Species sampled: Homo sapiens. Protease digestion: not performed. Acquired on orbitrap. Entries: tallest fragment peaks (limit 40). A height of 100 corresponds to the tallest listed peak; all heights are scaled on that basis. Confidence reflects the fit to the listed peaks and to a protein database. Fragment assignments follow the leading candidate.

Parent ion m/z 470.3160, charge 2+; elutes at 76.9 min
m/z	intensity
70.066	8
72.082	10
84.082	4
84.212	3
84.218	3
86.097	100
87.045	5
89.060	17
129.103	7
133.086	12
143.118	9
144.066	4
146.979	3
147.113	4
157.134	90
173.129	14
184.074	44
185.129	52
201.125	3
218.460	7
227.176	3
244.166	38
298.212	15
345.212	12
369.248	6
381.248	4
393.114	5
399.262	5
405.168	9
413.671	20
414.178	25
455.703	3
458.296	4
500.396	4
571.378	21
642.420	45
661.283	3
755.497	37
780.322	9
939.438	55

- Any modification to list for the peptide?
  No, there is none to report.

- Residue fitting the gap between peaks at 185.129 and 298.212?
  The gap comes to 113.083. The residue that fits is leucine or isoleucine (L/I), residue mass 113.084.

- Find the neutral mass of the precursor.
  Computed: 938.617 Da. Method: (m/z − 1.00728) × 2.

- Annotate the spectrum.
  147.113 -> y_1+, 244.166 -> y_2+, 345.212 -> y_3+, 458.296 -> y_4+, 571.378 -> y_5+, 642.420 -> y_6+, 755.497 -> y_7+, 185.129 -> b_2+, 298.212 -> b_3+, 369.248 -> b_4+, 129.103 -> y_1-H2O+, 157.134 -> a_2+, 227.176 -> II internal, 399.262 -> AILT internal, 70.066 -> imm(P), 84.082 -> imm(K-NH3), 86.097 -> imm(L/I)

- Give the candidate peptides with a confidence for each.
  AIIAILTPK [very strong]

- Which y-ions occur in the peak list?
  y1, y2, y3, y4, y5, y6 and y7.

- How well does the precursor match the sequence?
  A theoretical m/z of 470.3155 puts the error at +1.1 ppm.